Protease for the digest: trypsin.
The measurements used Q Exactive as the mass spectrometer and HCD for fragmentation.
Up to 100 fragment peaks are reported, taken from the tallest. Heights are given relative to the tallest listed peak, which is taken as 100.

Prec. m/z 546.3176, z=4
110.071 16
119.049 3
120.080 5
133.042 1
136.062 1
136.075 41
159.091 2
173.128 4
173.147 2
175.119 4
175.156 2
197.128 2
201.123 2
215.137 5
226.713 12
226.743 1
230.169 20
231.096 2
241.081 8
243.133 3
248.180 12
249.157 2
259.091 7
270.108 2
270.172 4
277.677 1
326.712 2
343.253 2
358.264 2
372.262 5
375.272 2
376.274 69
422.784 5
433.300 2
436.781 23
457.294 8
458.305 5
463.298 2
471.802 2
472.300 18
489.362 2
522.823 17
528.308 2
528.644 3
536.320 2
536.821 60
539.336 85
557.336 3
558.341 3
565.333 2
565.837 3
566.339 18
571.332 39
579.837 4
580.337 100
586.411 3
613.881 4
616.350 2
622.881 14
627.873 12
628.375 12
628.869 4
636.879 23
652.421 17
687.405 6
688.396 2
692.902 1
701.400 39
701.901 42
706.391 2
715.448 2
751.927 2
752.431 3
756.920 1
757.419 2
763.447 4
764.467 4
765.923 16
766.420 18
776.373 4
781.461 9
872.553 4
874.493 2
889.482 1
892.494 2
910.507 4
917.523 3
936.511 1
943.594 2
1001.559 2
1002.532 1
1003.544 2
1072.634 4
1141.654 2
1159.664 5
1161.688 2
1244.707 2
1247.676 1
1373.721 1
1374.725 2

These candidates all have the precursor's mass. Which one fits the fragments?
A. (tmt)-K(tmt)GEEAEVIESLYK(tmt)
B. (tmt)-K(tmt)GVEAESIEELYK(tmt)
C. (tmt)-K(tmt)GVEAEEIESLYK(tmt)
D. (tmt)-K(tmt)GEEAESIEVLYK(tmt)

Answer: B
Matched b and y ions: 6 for A, 19 for B, 13 for C and 6 for D.

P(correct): 99%
Explained peaks: 376.274: y1+, 539.336: y2+, 270.172: y2++, 652.421: y3+, 326.712: y3++, 781.461: y4+, 910.507: y5+, 372.262: b3++, 872.553: b4+, 436.781: b4++, 943.594: b5+, 472.300: b5++, 1072.634: b6+, 536.821: b6++, 1159.664: b7+, 580.337: b7++, 636.879: b8++, 701.400: b9++, 765.923: b10++, 358.264: y1-H2O+, 763.447: y4-H2O+, 892.494: y5-H2O+, 463.298: b5-H2O++, 528.308: b6-NH3++, 1141.654: b7-H2O+, 571.332: b7-H2O++, 627.873: b8-H2O++, 756.920: b10-H2O++, 173.128: internal SI-CO, 201.123: internal SI, 215.137: internal IE-CO, 231.096: internal EE-CO, 241.081: internal EE-H2O, 243.133: internal IE, 259.091: internal EE, 136.075: immonium Y, 230.169: cleaved tag, 628.375: b8-H2O++ M+1, 628.869: b8-H2O++ M+2, 701.901: b9++ M+1, 757.419: b10-H2O++ M+1, 766.420: b10++ M+1